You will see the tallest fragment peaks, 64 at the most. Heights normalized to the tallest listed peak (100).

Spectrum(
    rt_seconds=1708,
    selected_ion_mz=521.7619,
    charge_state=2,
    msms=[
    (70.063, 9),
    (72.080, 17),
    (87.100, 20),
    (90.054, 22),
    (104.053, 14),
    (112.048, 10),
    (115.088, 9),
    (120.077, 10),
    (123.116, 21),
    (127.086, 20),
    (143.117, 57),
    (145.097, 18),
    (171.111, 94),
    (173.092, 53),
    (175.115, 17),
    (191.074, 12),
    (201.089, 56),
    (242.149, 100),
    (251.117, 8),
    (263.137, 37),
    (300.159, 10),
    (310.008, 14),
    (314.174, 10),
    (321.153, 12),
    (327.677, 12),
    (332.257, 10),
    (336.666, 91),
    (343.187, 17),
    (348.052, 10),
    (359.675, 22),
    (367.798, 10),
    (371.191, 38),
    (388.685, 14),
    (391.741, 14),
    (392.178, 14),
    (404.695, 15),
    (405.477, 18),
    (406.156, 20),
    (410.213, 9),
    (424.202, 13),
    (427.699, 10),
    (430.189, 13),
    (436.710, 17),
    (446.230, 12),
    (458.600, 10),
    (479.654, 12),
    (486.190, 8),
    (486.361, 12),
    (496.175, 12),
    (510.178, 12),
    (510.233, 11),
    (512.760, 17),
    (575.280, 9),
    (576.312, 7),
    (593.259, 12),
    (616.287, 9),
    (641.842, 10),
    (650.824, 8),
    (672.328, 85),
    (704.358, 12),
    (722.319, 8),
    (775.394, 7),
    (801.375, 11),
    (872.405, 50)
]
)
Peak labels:
- y1 +R, 175.115
- y4 +DGV, 446.230
- y5 +E, 575.280
- y6 +P, 672.328
- y6^2, 336.666
- y7 +E, 801.375
- y8 +A, 872.405
- y8^2, 436.710
- b2 +GL, 171.111
- b3 +A, 242.149
- b4 +E, 371.191
- y7-H2O^2, 392.178
- y8-H2O^2, 427.699
- a2, 143.117
- precursor-H2O^2, 512.760
- imm(P), 70.063
- imm(V), 72.080
Proposed peptides:
1. GLAEPEDGVR | very strong, 98%
Theoretical neutral mass: 1041.5091 Da
Precursor mass error: +0.2 ppm
Bond coverage: 6 of 9
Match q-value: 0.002
Protein: Pyridine nucleotide-disulfide oxidoreductase (hcaD, I3R0U9)
Residues: 57-66
Taxon: Haloferax mediterranei
Precursor neutral mass: 1041.509 Da
Cleavage: one end was not made by the enzyme
Stretches of unproven order: G1-L2, D7-V9

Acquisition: The origin of the sample is Haloferax mediterranei ATCC 33500. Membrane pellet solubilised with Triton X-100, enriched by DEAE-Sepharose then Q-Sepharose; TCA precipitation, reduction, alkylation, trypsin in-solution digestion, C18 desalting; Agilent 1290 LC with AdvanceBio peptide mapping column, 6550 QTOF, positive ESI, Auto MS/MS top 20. Experimental condition: strain: R-4 (ATCC 33500); material: membrane fraction (detergent micelles); genotype: wild type; treatment: anaerobic with 50 mM nitrate (denitrifying); time: 6 days anaerobic incubation; medium: 20% salt water with 0.5% yeast extract; extract: Triton X-100 solubilised membrane proteins; method: reversed-phase peptide LC, positive ESI QTOF, Auto MS/MS. The protease used was trypsin. Fragmentation: CID.